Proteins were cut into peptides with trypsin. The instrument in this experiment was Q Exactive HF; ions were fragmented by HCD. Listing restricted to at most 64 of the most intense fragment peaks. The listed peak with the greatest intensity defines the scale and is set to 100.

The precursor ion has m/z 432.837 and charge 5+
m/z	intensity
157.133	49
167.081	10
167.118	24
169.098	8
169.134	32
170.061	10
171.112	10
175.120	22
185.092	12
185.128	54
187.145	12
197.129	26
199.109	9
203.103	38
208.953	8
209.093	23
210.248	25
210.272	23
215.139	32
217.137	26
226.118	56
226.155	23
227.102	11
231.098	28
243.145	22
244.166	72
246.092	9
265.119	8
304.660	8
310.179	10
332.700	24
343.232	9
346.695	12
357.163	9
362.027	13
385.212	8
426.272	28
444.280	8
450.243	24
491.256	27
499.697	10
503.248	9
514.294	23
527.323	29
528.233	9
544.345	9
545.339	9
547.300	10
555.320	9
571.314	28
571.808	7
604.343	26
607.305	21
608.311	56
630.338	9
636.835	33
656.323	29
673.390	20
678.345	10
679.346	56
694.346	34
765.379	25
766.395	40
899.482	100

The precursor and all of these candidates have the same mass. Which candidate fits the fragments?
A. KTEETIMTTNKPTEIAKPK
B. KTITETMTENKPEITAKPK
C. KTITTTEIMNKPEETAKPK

C fits best. Tally of matched b and y ions: 1 for A, 4 for B and 11 for C.

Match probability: 99%
Annotation:
mz,ion
226.155,y2-H2O
244.166,y2
343.232,b3
426.272,b4-H2O
444.280,b4
450.243,y8++
514.294,y9++
527.323,b5-H2O
528.233,int(PEETA)
544.345,y5
545.339,b5
571.314,y10++
636.835,y11++
656.323,int(PEETAK)
673.390,y6
899.482,y8